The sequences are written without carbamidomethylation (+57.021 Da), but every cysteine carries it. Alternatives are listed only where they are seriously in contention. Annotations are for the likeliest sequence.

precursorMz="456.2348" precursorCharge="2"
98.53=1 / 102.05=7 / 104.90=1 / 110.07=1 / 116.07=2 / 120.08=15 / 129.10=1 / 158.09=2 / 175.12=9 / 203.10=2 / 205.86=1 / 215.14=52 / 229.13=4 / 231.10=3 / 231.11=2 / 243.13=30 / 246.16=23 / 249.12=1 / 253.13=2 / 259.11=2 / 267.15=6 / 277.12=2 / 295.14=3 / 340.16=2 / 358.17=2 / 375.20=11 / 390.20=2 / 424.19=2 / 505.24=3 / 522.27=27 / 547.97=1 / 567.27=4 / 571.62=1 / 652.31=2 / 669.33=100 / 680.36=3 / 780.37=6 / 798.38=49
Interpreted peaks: 102.05 is imm. E; 120.08 is imm. F; 158.09 is y(1)-NH3; 175.12 is y(1); 215.14 is a(2); 229.13 is y(2)-NH3; 243.13 is b(2); 246.16 is y(2); 249.12 is int. EF-CO; 259.11 is int. EF-H2O; 267.15 is int. FF-CO; 277.12 is int. EF; 295.14 is int. FF; 358.17 is y(3)-NH3; 375.20 is y(3); 390.20 is b(3); 424.19 is int. EFF; 505.24 is y(4)-NH3; 522.27 is y(4); 652.31 is y(5)-NH3; 669.33 is y(5); 780.37 is y(6)-H2O; 798.38 is y(6)
First choice: IEFFEAR 0.99
Modified residues: none
Formula: C43H62N10O12
Calculated mass: 910.4549 Da
Precursor error: +0.2 ppm
Share of listed intensity explained: 93%
Bonds covered: 6 of 6
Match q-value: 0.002
Stretches of unproven order: none

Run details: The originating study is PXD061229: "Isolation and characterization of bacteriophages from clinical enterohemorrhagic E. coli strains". Eight temperate bacteriophages isolated from clinical enterohemorrhagic E. coli isolates were characterized by genome sequencing, electron microscopy and receptor identification. Proteomics of CsCl-purified phage particles confirmed which predicted phage proteins are present in the virions. Each run is one purified phage. The sample: organism: Escherichia phage; strain: phi315; material: CsCl-purified phage particles; shiga toxin gene: absent. Digestion protease: trypsin. Instrument: Orbitrap Fusion Lumos; fragmentation: HCD.